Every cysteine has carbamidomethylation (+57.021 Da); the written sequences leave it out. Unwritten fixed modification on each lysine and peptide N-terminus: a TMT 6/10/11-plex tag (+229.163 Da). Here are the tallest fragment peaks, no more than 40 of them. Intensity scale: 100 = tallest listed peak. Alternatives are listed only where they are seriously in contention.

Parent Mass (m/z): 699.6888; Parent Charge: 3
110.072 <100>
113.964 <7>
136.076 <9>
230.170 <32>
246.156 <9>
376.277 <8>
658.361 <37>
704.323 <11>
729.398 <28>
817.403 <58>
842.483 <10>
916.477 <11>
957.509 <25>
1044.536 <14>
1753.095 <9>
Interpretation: GIEEAIDSHVIAEEEAR - 99%
Modifications: only the fixed ones; Formula: C86[13C]4H146N23[15N]O33; Precursor error: -6.8 ppm; Intensity explained: 91%; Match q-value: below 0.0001; Protein: MICOS complex subunit MIC60 (immt, Q6PFS4); Residues: 549-565; Observed mass: 2096.045 Da; Order not fixed by the main ion series: G1-E4, A12-E15, A16-R17
What each peak is: 110.07 -> imm H, 817.40 -> y_7, 658.36 -> b_4, 230.17 -> intact tag, 729.40 -> b_5, 957.51 -> b_7, 1044.54 -> b_8, 704.32 -> y_6, 916.48 -> y_8, 842.48 -> b_6, 246.16 -> y_2

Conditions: Sampled organism(s): Danio rerio. The enzyme used for digestion was trypsin. The peptides were measured on Q Exactive.